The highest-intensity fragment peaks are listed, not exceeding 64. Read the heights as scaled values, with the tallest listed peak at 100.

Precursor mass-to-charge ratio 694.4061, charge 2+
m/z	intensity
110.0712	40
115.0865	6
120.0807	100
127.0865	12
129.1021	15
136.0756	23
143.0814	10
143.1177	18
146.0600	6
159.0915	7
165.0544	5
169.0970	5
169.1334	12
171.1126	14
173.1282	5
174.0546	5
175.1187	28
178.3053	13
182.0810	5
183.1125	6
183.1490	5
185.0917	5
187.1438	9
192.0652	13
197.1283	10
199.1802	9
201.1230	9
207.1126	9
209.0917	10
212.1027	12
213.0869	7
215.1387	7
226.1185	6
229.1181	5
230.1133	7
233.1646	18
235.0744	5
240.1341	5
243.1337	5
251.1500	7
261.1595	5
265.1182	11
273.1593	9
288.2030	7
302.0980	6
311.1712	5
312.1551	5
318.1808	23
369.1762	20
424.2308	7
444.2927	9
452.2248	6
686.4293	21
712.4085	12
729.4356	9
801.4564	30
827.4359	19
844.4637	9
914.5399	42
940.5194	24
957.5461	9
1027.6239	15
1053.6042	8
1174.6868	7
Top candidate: GLFIIDNK(+43.01)GVLR, probability 85%
Modified residues: carbamylation on K8
Share of listed intensity explained: 35%
Bond coverage: 8 of 11
Observed mass: 1386.798 Da
Order not fixed by the main ion series: G1-L2, N7-K8, G9-V10
Ions assigned: 120.0807 immonium F; 143.1177 a(2); 171.1126 b(2); 175.1187 y(1); 288.2030 y(2); 318.1808 b(3); 444.2927 y(4); 712.4085 y(6)-NH3; 729.4356 y(6); 827.4359 y(7)-NH3; 844.4637 y(7); 940.5194 y(8)-NH3; 957.5461 y(8); 1053.6042 y(9)-NH3

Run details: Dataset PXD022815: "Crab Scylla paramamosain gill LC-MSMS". Taxonomy: Scylla paramamosain. Proteolytic enzyme: trypsin. MS instrument: Orbitrap Fusion Lumos | fragmentation: HCD.